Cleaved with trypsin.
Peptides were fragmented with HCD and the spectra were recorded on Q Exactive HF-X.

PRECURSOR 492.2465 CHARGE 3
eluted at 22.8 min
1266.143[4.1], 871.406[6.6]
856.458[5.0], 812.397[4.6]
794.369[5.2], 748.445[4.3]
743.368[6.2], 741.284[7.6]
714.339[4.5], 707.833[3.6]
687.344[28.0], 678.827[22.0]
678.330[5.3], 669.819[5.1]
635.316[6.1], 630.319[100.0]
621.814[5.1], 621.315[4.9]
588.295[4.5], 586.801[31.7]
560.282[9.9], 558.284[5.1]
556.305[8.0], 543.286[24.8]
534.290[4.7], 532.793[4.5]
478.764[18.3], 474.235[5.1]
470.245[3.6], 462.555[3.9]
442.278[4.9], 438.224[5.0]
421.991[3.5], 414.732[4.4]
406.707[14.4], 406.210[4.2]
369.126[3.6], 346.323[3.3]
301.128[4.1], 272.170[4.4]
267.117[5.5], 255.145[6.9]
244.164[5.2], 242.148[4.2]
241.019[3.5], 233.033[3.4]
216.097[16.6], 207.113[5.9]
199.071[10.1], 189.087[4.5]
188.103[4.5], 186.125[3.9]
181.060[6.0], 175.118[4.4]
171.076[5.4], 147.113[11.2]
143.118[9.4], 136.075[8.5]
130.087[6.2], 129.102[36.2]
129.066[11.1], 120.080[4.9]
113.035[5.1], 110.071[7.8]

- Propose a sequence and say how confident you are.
  TNSSEQERTGLPR
ID confidence: very high, 99%

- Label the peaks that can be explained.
  175.118 y1
188.103 a2
199.071 b2-NH3
216.097 b2
255.145 y2-NH3
272.170 y2
414.732 y7²⁺
442.278 y4
470.245 y8-NH3²⁺
478.764 y8²⁺
534.290 y9-H2O²⁺
543.286 y9²⁺
586.801 y10²⁺
621.315 y11-H2O²⁺
621.814 y11-NH3²⁺
630.319 y11²⁺
678.330 y12-H2O²⁺
678.827 y12-NH3²⁺
687.344 y12²⁺

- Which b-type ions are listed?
  b2.

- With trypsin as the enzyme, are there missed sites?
  The count is 1, after R8.

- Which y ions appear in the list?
  y1, y2, y4, y7, y8, y9, y10, y11 and y12.